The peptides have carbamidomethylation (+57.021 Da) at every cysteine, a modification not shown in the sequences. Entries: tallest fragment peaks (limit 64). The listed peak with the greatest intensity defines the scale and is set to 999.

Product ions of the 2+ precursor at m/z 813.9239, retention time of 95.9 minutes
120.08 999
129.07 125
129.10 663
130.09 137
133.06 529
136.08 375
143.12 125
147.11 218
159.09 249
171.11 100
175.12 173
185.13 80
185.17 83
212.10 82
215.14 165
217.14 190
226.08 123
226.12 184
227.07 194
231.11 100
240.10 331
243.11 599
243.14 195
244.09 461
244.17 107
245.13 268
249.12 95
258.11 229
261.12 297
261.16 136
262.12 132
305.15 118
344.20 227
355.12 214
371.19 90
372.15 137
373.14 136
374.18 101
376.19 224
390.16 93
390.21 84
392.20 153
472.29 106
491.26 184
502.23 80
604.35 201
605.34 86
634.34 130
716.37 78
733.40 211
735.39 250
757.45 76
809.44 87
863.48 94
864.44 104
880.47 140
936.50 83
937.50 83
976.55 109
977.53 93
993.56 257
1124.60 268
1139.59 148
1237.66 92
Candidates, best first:
  FNKPFVFLMIEQN | confident, 99%
Chemical formula: C78H115N17O19S
Theoretical neutral mass: 1625.8276 Da
Mass error: +3.5 ppm
Intensity explained: 48%
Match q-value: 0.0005
Protein match: Alpha-1-antitrypsin (SERPINA1, P01009)
Taxon: Homo sapiens
Observed mass: 1625.833 Da
Termini: one end was not made by the enzyme
Residues whose order the peaks leave open: F1-N2, P4-F5
Ions assigned: 133.06 is y1, 261.12 is y2, 390.16 is y3, 262.12 is b2, 390.21 is b3, 634.34 is b5, 733.40 is b6, 880.47 is b7, 993.56 is b8, 1124.60 is b9, 243.11 is y2-H2O, 244.09 is y2-NH3, 372.15 is y3-H2O, 373.14 is y3-NH3, 716.37 is b6-NH3, 344.20 is int(PFV), 371.19 is int(IEQ), 374.18 is int(MIE), 392.20 is int(FLM), 491.26 is int(PFVF), 502.23 is int(MIEQ), 604.35 is int(PFVFL), 735.39 is int(PFVFLM), 120.08 is imm F

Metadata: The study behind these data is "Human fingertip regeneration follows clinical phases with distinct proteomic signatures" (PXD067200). Source organism: Homo sapiens. Sample conditions: material: wound fluid; clinical group: fingertip amputation wound; treatment: silicone finger cap. The digesting enzyme was trypsin. Instrument used: Q Exactive HF.